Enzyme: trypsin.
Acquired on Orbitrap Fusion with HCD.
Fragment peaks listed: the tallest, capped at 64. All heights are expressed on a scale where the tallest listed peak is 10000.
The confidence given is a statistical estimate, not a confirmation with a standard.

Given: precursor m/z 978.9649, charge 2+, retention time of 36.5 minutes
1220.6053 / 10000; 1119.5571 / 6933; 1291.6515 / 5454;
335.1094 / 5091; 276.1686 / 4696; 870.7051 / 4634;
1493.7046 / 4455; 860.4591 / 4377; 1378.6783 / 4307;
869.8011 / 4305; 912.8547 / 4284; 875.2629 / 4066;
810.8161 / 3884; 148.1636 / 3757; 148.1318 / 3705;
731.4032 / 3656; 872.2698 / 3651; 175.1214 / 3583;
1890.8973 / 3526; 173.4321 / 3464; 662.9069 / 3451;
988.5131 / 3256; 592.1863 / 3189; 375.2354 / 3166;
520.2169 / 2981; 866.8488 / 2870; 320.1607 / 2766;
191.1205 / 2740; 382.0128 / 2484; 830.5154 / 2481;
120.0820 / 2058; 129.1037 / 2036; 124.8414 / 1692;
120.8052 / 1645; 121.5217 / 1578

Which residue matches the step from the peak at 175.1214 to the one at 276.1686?
gap=101.0472; residue=threonine (T); residue mass=101.0477

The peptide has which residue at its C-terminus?
Arginine, R.

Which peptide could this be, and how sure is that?
- FATGSDSATMQENELVTR (confident)

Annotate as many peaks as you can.
y1 = 175.1214, y2 = 276.1686, y3 = 375.2354, y6 = 731.4032, y7 = 860.4591, y8 = 988.5131, y9 = 1119.5571, y10 = 1220.6053, y11 = 1291.6515, y12 = 1378.6783, y13 = 1493.7046, b3 = 320.1607, a2 = 191.1205, F immonium = 120.0820

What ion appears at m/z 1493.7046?
The ion observed at m/z 1493.7046 is y13. It represents the last 13 residues (DSATMQENELVTR), charge 1+.

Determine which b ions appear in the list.
b3.

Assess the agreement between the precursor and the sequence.
The calculated m/z is 978.9520, so the error is +13.2 ppm.

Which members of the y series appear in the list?
y1, y2, y3, y6, y7, y8, y9, y10, y11, y12 and y13.